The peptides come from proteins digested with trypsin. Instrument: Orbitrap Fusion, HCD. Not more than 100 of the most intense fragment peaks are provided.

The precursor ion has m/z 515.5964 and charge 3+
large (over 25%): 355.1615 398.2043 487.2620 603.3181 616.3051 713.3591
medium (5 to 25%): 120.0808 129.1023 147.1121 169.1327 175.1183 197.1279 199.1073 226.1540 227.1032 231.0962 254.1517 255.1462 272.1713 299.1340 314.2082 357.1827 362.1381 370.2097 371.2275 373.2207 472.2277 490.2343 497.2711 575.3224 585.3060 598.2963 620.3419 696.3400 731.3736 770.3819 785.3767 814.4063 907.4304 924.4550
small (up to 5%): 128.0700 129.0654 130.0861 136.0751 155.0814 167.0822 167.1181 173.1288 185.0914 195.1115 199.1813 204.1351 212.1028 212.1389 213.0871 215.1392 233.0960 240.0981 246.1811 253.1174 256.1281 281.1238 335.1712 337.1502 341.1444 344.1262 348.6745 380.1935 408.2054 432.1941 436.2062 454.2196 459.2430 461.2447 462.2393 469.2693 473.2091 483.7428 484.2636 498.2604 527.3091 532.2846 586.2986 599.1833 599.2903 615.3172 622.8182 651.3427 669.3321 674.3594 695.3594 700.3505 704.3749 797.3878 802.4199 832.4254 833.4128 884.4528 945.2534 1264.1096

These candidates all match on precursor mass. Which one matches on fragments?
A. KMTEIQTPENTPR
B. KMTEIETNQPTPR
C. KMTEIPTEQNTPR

Option A. Matched b and y fragment ions: 12 for A, 6 for B and 7 for C.

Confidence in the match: 0.99
Assigned peaks: 175.12 is y(1); 272.17 is y(2); 373.22 is y(3); 487.26 is y(4); 616.31 is y(5); 713.36 is y(6); 357.18 is y(6)²⁺; 814.41 is y(7); 490.23 is b(4); 603.32 is b(5); 731.37 is b(6); 832.43 is b(7); 255.15 is y(2)-NH3; 598.30 is y(5)-H2O; 797.39 is y(7)-NH3; 924.46 is y(8)-H2O; 472.23 is b(4)-H2O; 473.21 is b(4)-NH3; 585.31 is b(5)-H2O; 408.21 is b(7)-NH3²⁺; 462.24 is a(4); 575.32 is a(5); 199.11 is internal TP; 213.09 is internal TE-H2O; 227.10 is internal PE; 231.10 is internal TE; 233.10 is internal MT; 341.14 is internal PEN; 344.13 is internal MTE-H2O; 362.14 is internal MTE